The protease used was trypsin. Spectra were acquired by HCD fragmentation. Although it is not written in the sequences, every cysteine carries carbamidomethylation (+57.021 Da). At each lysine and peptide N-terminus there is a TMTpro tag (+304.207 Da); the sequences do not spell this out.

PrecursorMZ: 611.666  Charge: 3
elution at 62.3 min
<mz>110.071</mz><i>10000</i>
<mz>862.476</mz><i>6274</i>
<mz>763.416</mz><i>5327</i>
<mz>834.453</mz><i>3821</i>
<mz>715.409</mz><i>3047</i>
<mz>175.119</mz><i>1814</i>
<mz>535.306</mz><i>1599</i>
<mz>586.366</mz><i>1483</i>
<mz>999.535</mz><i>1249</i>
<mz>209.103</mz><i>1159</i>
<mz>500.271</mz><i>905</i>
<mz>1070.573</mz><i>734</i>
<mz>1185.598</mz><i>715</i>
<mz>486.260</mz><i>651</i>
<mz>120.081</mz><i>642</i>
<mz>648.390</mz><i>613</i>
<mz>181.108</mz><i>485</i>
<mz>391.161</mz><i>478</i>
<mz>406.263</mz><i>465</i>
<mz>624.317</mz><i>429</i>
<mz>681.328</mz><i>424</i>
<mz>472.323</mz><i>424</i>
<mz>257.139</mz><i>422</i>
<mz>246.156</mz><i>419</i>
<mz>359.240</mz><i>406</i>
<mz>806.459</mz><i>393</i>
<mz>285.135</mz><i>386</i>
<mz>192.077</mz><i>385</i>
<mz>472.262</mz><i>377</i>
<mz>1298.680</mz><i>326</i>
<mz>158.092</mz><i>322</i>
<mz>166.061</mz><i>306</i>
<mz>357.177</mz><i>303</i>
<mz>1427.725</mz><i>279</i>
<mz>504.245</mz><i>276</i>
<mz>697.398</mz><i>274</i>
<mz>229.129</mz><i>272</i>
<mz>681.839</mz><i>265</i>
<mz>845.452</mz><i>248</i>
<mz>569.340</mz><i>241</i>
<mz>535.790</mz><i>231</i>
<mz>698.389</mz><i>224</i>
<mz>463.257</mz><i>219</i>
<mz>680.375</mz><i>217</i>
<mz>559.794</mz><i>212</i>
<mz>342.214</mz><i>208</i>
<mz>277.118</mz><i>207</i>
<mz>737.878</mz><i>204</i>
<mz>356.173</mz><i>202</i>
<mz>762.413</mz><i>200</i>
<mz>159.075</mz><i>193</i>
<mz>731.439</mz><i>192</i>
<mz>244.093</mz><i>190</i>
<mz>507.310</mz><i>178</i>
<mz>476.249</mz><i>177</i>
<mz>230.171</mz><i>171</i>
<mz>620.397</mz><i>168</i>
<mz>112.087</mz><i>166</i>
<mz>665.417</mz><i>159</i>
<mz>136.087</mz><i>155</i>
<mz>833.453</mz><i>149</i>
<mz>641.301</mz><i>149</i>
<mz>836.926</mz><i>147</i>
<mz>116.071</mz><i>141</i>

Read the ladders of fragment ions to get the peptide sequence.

The precursor's neutral mass is 1831.976 Da, given m/z 611.666 and charge 3+.

The y-ion series, read from the C-terminus, with a start of 19.018 (water plus a proton):
y1 175.119: +156.101 = R
y2 246.156: +71.037 = A
y3 359.240: +113.084 = L/I
y4 472.323: +113.083 = L/I
y5 586.366: +114.043 = N
y6 715.409: +129.043 = E
y7 862.476: +147.067 = F
y8 999.535: +137.059 = H
y9 1070.573: +71.038 = A
y10 1185.598: +115.025 = D
y11 1298.680: +113.082 = L/I
y12 1427.725: +129.045 = E
Delta mass, final y ion to intact peptide (MH+): 405.26 = T with the terminal +304.21

Reading the b ions from the N-terminus, with a proton (1.007) as the start:
b1 406.263: +405.256 = T with the terminal +304.21
b2 535.306: +129.043 = E
b3 648.390: +113.084 = L/I
b4 763.416: +115.026 = D
b5 834.453: +71.037 = A

Match: TELDAHFENLLAR, calculated mass 1831.975 Da. Note that the steps do not separate L from I.

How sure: very strong
Assigned peaks: H immonium (110.071), R-NH3 immonium (112.087), F immonium (120.081), y(1)-NH3 (158.092), y(1) (175.119), AH-CO internal (181.108), AH internal (209.103), y(2)-NH3 (229.129), EN internal (244.093), y(2) (246.156), HF-CO internal (257.139), FE internal (277.118), HF internal (285.135), y(3)-NH3 (342.214), AHF internal (356.173), ENL internal (357.177), y(3) (359.240), FEN internal (391.161), b(1) (406.263), y(4) (472.323), b(6)(2+) (486.260), y(8)(2+) (500.271), FENL internal (504.245), a(2) (507.310), b(2) (535.306), y(9)(2+) (535.790), b(7)(2+) (559.794), y(5)-NH3 (569.340), y(5) (586.366), a(3) (620.397), b(8)(2+) (624.317), b(3) (648.390), y(6)-H2O (697.398), y(6)-NH3 (698.389), y(6) (715.409), b(10)(2+) (737.878), b(4) (763.416), a(5) (806.459), b(5) (834.453), y(7)-NH3 (845.452), y(7) (862.476), y(8) (999.535), y(9) (1070.573), y(10) (1185.598), y(11) (1298.680), y(12) (1427.725)